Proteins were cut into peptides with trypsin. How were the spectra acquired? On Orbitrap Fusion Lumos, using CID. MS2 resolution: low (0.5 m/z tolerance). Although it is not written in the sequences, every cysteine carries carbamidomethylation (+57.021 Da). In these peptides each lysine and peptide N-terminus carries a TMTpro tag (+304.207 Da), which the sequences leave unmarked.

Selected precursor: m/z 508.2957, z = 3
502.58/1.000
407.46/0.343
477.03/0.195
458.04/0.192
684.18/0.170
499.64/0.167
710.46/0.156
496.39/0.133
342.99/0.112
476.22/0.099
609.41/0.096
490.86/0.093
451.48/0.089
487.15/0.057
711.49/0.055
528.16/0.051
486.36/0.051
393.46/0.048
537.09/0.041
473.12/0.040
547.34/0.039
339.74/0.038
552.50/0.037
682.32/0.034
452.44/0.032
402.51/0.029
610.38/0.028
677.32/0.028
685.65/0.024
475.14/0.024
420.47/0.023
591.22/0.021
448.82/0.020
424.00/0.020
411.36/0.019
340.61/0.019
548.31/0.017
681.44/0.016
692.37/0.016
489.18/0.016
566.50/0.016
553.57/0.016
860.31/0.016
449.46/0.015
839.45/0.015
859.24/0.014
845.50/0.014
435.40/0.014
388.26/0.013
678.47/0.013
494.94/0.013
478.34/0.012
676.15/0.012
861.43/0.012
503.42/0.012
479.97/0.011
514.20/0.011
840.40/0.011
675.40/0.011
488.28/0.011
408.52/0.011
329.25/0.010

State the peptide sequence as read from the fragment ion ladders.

Precursor record: m/z 508.2957 | charge 3+ | neutral mass 1521.865 Da.

y ladder from the C-terminus, baseline water + proton = 19.018:
y1 451.48: +432.46 = K(+304.21)
y2 552.50: +101.02 = T
y3 609.41: +56.91 = G
y4 710.46: +101.05 = T
From the last y ion up to MH+: 812.41 = unidentified residues

The b series goes from the N-terminus, and its starting value is a proton (1.007):
b2 547.34: +546.33 = perhaps E + L/I, or N + Q, after taking off the terminal +304.21 (order unknown)
b3 684.18: +136.84 = H

Joining the ladders at b 684.18 and y 710.46: 129.24 = E

Result: (546.33 Da)HETGTK, incomplete where a mass is shown.

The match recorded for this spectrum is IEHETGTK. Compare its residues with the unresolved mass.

546.33 Da is [+304.2071]-IE, whose residues add up to 546.334.
Whole peptide: calculated 1521.865 Da, measured 1521.865.

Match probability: 0.99
Peaks accounted for: 451.48: y1+, 552.50: y2+, 609.41: y3+, 710.46: y4+, 420.47: y5++, 547.34: b2+, 684.18: b3+, 342.99: b3++, 407.46: b4++, 458.04: b5++, 486.36: b6++, 537.09: b7++, 502.58: p-H2O+++, 452.44: y1+ M+1, 548.31: b2+ M+1, 553.57: y2+ M+1, 610.38: y3+ M+1, 711.49: y4+ M+1